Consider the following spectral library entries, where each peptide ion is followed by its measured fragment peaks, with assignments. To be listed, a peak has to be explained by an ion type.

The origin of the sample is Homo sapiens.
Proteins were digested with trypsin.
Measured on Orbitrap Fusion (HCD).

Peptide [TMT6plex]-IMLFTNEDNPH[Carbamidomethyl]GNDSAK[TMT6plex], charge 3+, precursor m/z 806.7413
(820.434;100) y6
(230.170;90) intact tag
(474.293;49) b2
(587.378;48) b3
(534.343;46) y3
(343.254;43) b1
(734.445;41) b4
(507.761;38) y7 2+
(292.140;36) internal-PH[Carbamidomethyl]
(315.259;32) a1
(1193.599;31) b8
(376.273;29) y1
(1307.645;26) b9
(1014.511;23) y7
(556.290;22) y8 2+
(835.496;22) b5
(264.145;21) internal-PH[Carbamidomethyl]-CO
(763.413;21) y5
(1111.573;18) y8
(649.371;16) y4
(120.080;14) immonium F
(447.312;13) y2
(949.535;11) b6
(547.280;11) y8-H2O 2+
(559.381;9) a3
(1078.576;8) b7
(216.097;8) internal-TN
(547.775;8) y8-NH3 2+
(706.448;8) a4
(817.480;7) b5-H2O
(481.176;7) internal-H[Carbamidomethyl]GND
Certainty: highly likely, 90%

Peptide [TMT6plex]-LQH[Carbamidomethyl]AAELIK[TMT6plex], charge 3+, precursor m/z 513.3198
(333.199;100) b3 2+
(471.312;74) b2
(376.275;48) y1
(230.169;37) intact tag
(368.717;36) b4 2+
(489.359;28) y2
(468.758;24) b6 2+
(343.253;22) b1
(404.236;20) b5 2+
(802.520;18) y5
(602.441;16) y3
(731.486;13) y4
(873.559;9) y6
(443.315;8) a2
(315.258;5) a1
(713.474;4) y4-H2O
(324.688;4) b3-NH3 2+
Certainty: highly likely, 90%

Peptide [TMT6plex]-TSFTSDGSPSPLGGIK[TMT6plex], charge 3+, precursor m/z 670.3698
(603.401;100) y4
(376.275;55) y1
(183.149;49) internal-PL-CO
(230.169;39) intact tag
(1012.473;31) b8
(813.536;31) y6
(868.423;29) b6
(716.485;26) y5
(925.440;23) b7
(546.380;22) y3
(407.273;20) y6 2+
(984.482;20) a8
(565.313;20) b3
(157.097;19) internal-SP-CO
(666.363;16) b4
(994.462;15) b8-H2O
(185.091;14) internal-SP
(211.144;13) internal-PL
(167.080;11) internal-SP-H2O
(418.250;10) b2
(489.357;10) y2
(900.577;8) y7
(331.217;8) b1
(171.113;8) internal-LG
(537.321;7) a3
(1178.548;7) b10-H2O
(753.396;7) b5
Certainty: almost certain, 99%

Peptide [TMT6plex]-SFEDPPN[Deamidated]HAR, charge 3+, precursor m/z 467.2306
(383.214;100) y3
(708.339;99) b4
(595.294;56) y5
(175.119;43) y1
(498.241;42) y4
(230.170;41) intact tag
(593.313;36) b3
(464.271;36) b2
(298.149;25) y5 2+
(317.201;24) b1
(565.313;15) a3
(246.156;9) y2
(192.111;9) y3 2+
(366.189;9) y3-NH3
(346.676;9) y6 2+
(310.139;8) internal-DPP
(120.081;8) immonium F
(350.146;6) internal-PN[Deamidated]H
(481.217;6) y4-NH3
(158.092;6) y1-NH3
(690.333;6) b4-H2O
(289.207;5) a1
Certainty: almost certain, 99%

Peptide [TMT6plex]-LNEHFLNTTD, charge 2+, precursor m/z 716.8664
(586.337;100) b3
(723.397;70) b4
(120.080;63) immonium F
(435.736;38) b5 2+
(695.402;22) a4
(230.169;21) intact tag
(558.344;20) a3
(870.465;17) b5
(457.296;15) b2
(842.469;10) a5
(343.253;9) b1
(235.092;9) y2
(216.097;9) internal-NT
(233.164;8) internal-FL-CO
(492.279;7) b6 2+
(549.300;7) b7 2+
(203.102;7) internal-TT
(228.133;5) internal-LN
(185.091;5) internal-TT-H2O
(261.158;5) internal-FL
(315.259;4) a1
(198.086;4) internal-NT-H2O
(983.557;4) b6
(188.102;4) internal-NT-CO
(217.080;3) y2-H2O
Certainty: almost certain, 99%